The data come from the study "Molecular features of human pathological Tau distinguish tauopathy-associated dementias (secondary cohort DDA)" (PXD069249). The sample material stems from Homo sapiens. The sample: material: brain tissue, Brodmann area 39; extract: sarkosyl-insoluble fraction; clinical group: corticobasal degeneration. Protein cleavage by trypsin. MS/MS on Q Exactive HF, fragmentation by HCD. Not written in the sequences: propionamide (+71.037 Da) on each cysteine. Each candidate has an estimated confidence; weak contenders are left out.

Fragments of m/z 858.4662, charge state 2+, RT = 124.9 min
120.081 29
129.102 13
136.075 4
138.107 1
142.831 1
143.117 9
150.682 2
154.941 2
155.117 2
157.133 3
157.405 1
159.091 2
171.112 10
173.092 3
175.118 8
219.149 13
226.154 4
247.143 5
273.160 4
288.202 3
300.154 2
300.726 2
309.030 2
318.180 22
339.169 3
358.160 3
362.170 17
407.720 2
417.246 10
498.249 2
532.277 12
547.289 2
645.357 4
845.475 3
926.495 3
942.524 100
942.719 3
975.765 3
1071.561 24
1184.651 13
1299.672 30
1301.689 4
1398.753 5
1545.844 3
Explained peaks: 175.118 -> y1, 288.202 -> y2, 845.475 -> y7, 942.524 -> y8, 1398.753 -> y12, 171.112 -> b2, 318.180 -> b3, 417.246 -> b4, 532.277 -> b5, 645.357 -> b6, 1071.561 -> b10, 1184.651 -> b11, 1299.672 -> b12, 143.117 -> a2, 219.149 -> int(VF-CO), 247.143 -> int(VF), 358.160 -> int(DLE), 362.170 -> int(FVD), 120.081 -> Imm-F
Likeliest peptide: AVFVDLEPTVIDEIR
Reliability: very strong, 99%
Modifications: none
Elemental formula: C78H126N18O25
Monoisotopic mass: 1714.9142 Da
Precursor mass error: +2.2 ppm
Matched intensity: 81%
Bonds covered: 12 of 14
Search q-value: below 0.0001
Species: Homo sapiens
Observed mass: 1714.918 Da